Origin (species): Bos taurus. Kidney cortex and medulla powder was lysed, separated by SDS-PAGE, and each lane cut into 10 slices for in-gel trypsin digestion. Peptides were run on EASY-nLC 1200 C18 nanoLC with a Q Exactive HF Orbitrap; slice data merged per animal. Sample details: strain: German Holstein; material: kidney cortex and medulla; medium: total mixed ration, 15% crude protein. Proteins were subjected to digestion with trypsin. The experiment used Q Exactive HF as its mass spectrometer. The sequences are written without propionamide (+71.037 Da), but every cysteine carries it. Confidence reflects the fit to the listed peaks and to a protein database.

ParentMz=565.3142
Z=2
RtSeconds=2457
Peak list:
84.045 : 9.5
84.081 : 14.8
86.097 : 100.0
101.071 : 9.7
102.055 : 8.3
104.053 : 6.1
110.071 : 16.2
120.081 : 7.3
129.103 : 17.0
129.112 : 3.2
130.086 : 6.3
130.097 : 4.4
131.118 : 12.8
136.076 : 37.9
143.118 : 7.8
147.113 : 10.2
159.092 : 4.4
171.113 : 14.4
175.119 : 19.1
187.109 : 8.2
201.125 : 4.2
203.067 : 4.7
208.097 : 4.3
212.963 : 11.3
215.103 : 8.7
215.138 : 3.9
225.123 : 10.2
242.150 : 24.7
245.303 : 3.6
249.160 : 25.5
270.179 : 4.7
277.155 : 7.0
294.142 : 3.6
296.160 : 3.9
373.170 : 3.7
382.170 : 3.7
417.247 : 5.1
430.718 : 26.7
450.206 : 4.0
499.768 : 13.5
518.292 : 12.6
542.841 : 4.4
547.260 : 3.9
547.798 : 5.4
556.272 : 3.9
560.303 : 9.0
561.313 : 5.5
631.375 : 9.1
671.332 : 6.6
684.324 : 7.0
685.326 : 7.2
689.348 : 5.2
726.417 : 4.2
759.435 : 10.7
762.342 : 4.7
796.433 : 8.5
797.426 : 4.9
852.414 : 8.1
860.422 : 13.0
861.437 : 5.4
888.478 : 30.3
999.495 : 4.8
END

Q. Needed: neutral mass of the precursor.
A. Neutral mass = 2 × (m/z − 1.00728) = 1128.614 Da.

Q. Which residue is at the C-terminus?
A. Arginine, symbol R.

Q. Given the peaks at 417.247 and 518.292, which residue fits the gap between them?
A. That is a gap of 101.045, so it matches threonine (T) (residue mass 101.048).

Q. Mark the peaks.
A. 175.119 = y1+; 417.247 = y3+; 518.292 = y4+; 631.375 = y5+; 759.435 = y6+; 888.478 = y7+; 242.150 = b2+; 499.768 = y8-H2O++; 225.123 = b2-NH3+; 84.045 = imm(E-H2O); 86.097 = imm(L/I); 101.071 = imm(Q); 102.055 = imm(E); 129.112 = imm(R)

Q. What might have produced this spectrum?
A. {"LQEQLTLER": "very strong"}

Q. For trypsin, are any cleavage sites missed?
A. No missed cleavages.

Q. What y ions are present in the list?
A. y1, y3, y4, y5, y6 and y7.